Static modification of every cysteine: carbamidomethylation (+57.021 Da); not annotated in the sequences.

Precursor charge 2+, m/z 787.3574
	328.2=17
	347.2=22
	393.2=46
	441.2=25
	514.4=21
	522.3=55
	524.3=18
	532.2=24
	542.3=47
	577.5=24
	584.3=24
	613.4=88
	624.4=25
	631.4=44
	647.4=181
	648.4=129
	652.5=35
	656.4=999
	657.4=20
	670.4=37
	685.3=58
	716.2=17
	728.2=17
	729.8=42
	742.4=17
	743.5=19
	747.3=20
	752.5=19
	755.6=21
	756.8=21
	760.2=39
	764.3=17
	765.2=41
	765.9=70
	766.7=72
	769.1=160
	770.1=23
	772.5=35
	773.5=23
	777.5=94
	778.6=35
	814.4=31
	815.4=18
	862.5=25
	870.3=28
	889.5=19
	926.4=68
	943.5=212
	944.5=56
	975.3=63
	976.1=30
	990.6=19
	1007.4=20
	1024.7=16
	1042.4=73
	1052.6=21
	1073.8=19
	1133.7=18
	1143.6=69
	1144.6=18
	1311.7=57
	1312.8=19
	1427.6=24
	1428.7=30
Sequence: DFPATVEEYEM[Oxidation]VK - 0.99
Modified residues: oxidation on M11
Molecular formula: C70H104N14O25S
Calculated monoisotopic mass: 1572.7018 Da
Error: -1.0 ppm
Explained intensity: 61%
Bonds covered: 9 of 12
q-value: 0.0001
Protein match: Large ribosomal subunit protein uL15/eL18 domain-containing protein (Tb05.6E7.1030, Q57U68)
Location: 328-340
Species: Trypanosoma brucei
Neutral mass: 1572.700 Da
Residues whose order the peaks leave open: D1-F2, P3-A4, M11-V12
Assigned peaks:
| m/z | ion |
|---|---|
| 393.2 | y(3) |
| 522.3 | y(4) |
| 685.3 | y(5) |
| 814.4 | y(6) |
| 943.5 | y(7) |
| 1042.4 | y(8) |
| 1143.6 | y(9) |
| 1311.7 | y(11) |
| 656.4 | y(11) 2+ |
| 532.2 | b(5) |
| 631.4 | b(6) |
| 760.2 | b(7) |
| 889.5 | b(8) |
| 1052.6 | b(9) |
| 1427.6 | b(12) |
| 926.4 | y(7)-NH3 |
| 647.4 | y(11)-H2O 2+ |
| 514.4 | b(5)-H2O |
| 613.4 | b(6)-H2O |
| 742.4 | b(7)-H2O |
| 815.4 | y(6) M+1 |
| 944.5 | y(7) M+1 |
| 1144.6 | y(9) M+1 |
| 1312.8 | y(11) M+1 |

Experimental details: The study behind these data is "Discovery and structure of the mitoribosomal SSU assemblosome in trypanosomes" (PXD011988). Organism(s): Trypanosoma brucei brucei TREU927. Recorded for this sample: strain: TREU927; material: affinity-purified mitoribosomal small subunit assembly intermediate. Digested with trypsin. The instrument used was LTQ Orbitrap Elite. MS2 resolution: low (0.5 m/z tolerance).